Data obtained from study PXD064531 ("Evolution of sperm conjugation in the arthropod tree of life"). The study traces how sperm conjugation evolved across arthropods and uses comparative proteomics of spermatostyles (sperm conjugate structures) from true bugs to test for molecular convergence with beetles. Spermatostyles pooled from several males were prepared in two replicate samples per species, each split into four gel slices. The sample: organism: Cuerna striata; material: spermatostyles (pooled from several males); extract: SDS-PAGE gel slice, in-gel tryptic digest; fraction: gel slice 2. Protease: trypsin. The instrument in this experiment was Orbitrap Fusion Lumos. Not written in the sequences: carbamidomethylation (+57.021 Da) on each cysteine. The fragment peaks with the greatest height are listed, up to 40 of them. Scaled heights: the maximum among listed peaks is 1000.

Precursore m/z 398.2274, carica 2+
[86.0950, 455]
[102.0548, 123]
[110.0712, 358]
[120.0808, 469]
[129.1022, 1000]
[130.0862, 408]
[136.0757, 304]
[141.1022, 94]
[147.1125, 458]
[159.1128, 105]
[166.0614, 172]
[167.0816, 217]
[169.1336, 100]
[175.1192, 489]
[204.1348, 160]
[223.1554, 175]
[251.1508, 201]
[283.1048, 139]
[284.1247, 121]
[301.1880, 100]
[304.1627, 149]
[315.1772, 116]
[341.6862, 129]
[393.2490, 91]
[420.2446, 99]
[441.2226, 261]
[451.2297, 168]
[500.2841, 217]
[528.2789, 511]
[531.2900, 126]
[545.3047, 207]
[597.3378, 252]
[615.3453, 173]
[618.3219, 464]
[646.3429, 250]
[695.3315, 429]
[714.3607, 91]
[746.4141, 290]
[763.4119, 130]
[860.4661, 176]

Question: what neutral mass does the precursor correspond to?
Taking the proton mass 1.00728 off the m/z and then multiplying by 2 gives 794.440 Da.

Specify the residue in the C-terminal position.
R (arginine).

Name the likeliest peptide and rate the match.
#1 LHAEAVR (90%)

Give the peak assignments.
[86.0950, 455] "immonium L/I"
[102.0548, 123] "immonium E"
[110.0712, 358] "immonium H"
[120.0808, 469] "?"
[129.1022, 1000] "?"
[130.0862, 408] "?"
[136.0757, 304] "?"
[141.1022, 94] "?"
[147.1125, 458] "?"
[159.1128, 105] "?"
[166.0614, 172] "?"
[167.0816, 217] "?"
[169.1336, 100] "?"
[175.1192, 489] "y1"
[204.1348, 160] "?"
[223.1554, 175] "a2"
[251.1508, 201] "b2"
[283.1048, 139] "?"
[284.1247, 121] "?"
[301.1880, 100] "?"
[304.1627, 149] "?"
[315.1772, 116] "?"
[341.6862, 129] "y6++"
[393.2490, 91] "?"
[420.2446, 99] "?"
[441.2226, 261] "?"
[451.2297, 168] "b4"
[500.2841, 217] "?"
[528.2789, 511] "y5-NH3"
[531.2900, 126] "?"
[545.3047, 207] "y5"
[597.3378, 252] "?"
[615.3453, 173] "?"
[618.3219, 464] "?"
[646.3429, 250] "?"
[695.3315, 429] "?"
[714.3607, 91] "?"
[746.4141, 290] "?"
[763.4119, 130] "?"
[860.4661, 176] "?"